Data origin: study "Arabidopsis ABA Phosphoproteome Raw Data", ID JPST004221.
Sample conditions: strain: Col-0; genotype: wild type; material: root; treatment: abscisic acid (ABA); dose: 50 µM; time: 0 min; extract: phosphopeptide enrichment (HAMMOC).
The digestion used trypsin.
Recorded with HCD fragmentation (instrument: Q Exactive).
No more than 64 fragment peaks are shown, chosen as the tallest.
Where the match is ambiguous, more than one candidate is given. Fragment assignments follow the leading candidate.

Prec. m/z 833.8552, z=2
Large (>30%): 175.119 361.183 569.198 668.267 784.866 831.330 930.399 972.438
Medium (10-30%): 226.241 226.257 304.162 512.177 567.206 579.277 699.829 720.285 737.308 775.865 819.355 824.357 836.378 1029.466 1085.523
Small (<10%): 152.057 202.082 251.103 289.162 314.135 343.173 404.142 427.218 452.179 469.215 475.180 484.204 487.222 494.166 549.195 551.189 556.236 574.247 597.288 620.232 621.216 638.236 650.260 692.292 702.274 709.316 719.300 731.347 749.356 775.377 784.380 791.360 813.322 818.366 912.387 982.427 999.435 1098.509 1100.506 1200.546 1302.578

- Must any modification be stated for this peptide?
  Yes, record trioxidation on C12.

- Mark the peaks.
  175.119 is y1 +R | 304.162 is y2 +E | 361.183 is y3 +G | 512.177 is y4 +C(triox) | 569.198 is y5 +G | 668.267 is y6 +V | 831.330 is y7 +Y | 930.399 is y8 +V | 1029.466 is y9 +V | 1100.506 is y10 +A | 251.103 is b2 +YS | 452.179 is b4 +NS | 567.206 is b5 +D | 638.236 is b6 +A | 737.308 is b7 +V | 836.378 is b8 +V | 999.435 is b9 +Y | 1098.509 is b10 +V | 343.173 is y3-H2O | 494.166 is y4-H2O | 551.189 is y5-H2O | 650.260 is y6-H2O | 813.322 is y7-H2O | 912.387 is y8-H2O | 549.195 is b5-H2O | 620.232 is b6-H2O | 621.216 is b6-NH3 | 719.300 is b7-H2O | 720.285 is b7-NH3 | 818.366 is b8-H2O | 819.355 is b8-NH3 | 709.316 is a7 | 202.082 is int(SN) | 404.142 is int(SNSD)

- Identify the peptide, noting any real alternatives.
  YSNSDAVVYVGC(triox)GER (confidence 0.90)

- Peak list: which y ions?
  y1, y2, y3, y4, y5, y6, y7, y8, y9 and y10.

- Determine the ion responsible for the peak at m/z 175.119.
  The peak at m/z 175.119 comes from y1, that is, the last residue (R), charge 1+.